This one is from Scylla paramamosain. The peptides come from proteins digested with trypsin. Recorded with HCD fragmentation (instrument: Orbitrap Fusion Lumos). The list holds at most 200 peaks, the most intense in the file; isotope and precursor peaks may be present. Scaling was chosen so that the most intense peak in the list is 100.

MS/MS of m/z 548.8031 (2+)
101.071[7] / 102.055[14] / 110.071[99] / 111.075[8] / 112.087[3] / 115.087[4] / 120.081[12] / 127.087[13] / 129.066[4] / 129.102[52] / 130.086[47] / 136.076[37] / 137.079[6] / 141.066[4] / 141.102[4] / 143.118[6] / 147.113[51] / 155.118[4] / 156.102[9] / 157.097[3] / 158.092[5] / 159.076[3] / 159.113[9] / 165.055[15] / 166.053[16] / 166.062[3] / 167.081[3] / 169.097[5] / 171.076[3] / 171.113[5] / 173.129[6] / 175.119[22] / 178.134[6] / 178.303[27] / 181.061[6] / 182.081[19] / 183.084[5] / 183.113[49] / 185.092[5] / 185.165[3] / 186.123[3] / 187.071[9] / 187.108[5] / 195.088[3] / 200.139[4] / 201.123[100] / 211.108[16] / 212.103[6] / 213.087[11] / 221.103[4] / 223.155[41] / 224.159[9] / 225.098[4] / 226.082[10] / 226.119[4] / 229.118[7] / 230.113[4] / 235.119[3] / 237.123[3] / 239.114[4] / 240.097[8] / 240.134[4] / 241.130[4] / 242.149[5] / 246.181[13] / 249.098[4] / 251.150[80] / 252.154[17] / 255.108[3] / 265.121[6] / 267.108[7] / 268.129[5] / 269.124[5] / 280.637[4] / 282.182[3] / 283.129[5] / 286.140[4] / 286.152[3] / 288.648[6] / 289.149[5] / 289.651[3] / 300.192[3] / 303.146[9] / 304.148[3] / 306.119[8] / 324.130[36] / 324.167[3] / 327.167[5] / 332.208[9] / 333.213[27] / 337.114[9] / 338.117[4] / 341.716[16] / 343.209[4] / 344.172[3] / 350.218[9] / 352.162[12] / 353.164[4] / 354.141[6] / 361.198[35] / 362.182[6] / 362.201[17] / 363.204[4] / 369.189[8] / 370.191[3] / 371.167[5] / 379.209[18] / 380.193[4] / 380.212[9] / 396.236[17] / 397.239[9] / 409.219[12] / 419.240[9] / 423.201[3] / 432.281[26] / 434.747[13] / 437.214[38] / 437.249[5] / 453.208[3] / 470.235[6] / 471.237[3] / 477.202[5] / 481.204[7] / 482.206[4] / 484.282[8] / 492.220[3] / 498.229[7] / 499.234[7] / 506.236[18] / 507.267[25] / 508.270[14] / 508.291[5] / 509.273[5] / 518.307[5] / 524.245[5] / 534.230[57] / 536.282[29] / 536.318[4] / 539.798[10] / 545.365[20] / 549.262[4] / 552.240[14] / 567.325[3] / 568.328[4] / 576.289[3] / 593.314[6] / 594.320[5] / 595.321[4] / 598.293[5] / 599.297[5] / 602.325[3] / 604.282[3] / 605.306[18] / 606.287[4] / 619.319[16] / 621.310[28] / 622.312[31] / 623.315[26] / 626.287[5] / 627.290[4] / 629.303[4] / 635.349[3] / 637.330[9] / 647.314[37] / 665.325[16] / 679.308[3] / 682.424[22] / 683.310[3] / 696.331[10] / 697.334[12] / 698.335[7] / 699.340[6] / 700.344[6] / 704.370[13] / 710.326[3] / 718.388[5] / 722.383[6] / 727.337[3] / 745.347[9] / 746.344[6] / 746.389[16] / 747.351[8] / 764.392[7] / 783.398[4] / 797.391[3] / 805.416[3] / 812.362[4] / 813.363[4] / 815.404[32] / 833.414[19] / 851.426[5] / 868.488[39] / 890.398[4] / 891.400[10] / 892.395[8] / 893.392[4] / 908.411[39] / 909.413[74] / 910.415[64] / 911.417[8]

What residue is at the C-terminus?
K, lysine.

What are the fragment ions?
147.113 [y1 +K], 246.181 [y2 +V], 333.213 [y3 +S], 432.281 [y4 +V], 545.365 [y5 +L], 682.424 [y6 +H], 341.716 [y6++], 868.488 [y8 +GE], 434.747 [y8++], 484.282 [y9++ +V], 229.118 [b2 +EV], 286.140 [b3 +G], 552.240 [b5 +EH], 665.325 [b6 +L], 764.392 [b7 +V], 851.426 [b8 +S], 129.102 [y1-H2O], 130.086 [y1-NH3], 211.108 [b2-H2O], 268.129 [b3-H2O], 534.230 [b5-H2O], 647.314 [b6-H2O], 746.389 [b7-H2O], 833.414 [b8-H2O], 102.055 [a1], 201.123 [a2], 524.245 [a5], 637.330 [a6], 539.798 [p-H2O++], 282.182 [internal LVS-H2O], 300.192 [internal LVS], 306.119 [internal GEH-H2O], 324.130 [internal GEH], 350.218 [internal HLV], 362.182 [internal EHL-H2O], 380.193 [internal EHL], 423.201 [internal VGEH], 437.214 [internal GEHL], 437.249 [internal HLVS], 110.071 [immonium H], 111.075 [immonium H iso1]

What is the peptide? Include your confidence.
EVGEHLVSVK [0.99]

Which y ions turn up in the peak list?
y1, y2, y3, y4, y5, y6, y8 and y9.

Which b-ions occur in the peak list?
b2, b3, b5, b6, b7 and b8.

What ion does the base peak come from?
m/z 201.123 = a2; the first 2 residues (EV), charge 1+, minus CO.

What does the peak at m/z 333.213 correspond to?
m/z 333.213: y3, the last 3 residues (SVK), charge 1+.